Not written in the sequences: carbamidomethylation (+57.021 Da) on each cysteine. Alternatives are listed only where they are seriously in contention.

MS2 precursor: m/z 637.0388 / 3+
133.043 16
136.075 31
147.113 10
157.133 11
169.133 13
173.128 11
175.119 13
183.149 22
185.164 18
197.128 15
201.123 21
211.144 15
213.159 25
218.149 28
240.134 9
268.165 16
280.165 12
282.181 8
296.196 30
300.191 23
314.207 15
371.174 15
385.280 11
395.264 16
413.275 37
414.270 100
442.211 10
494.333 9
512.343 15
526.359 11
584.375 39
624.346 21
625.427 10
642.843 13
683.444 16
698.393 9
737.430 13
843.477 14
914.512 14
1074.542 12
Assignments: [(147.113, "y1 +K"), (218.149, "y2 +A"), (414.270, "y4 +PV"), (584.375, "y6 +GI"), (683.444, "y7 +V"), (843.477, "y8 +C"), (914.512, "y9 +A"), (1074.542, "y10 +C"), (642.843, "y12++ +PL"), (201.123, "b2 +IS"), (314.207, "b3 +L"), (413.275, "b4 +V"), (526.359, "b5 +I"), (625.427, "b6 +V"), (300.191, "y3-NH3"), (296.196, "b3-H2O"), (395.264, "b4-H2O"), (173.128, "a2"), (385.280, "a4"), (169.133, "int. VP-CO"), (183.149, "int. PL-CO"), (185.164, "int. LV-CO"), (197.128, "int. VP"), (211.144, "int. PL"), (213.159, "int. LV"), (268.165, "int. GIP"), (371.174, "int. PLC"), (442.211, "int. PLCA"), (133.043, "imm C(cam)")]
Interpretation: ISLVIVPLCACVGIPVAK (confidence 99%)
PTMs: only the fixed ones
Chemical formula: C87H153N21O22S2
Intensity explained: 80%
Residues the ladder does not order: I1-S2, P7-L8, G13-I14, P15-V16

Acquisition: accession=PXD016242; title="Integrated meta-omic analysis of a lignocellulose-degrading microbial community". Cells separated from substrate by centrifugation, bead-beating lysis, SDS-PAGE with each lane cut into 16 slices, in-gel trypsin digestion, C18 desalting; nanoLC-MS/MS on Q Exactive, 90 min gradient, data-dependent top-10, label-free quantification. Protease for the digest: trypsin. Fragmentation by HCD; spectra measured on Q Exactive.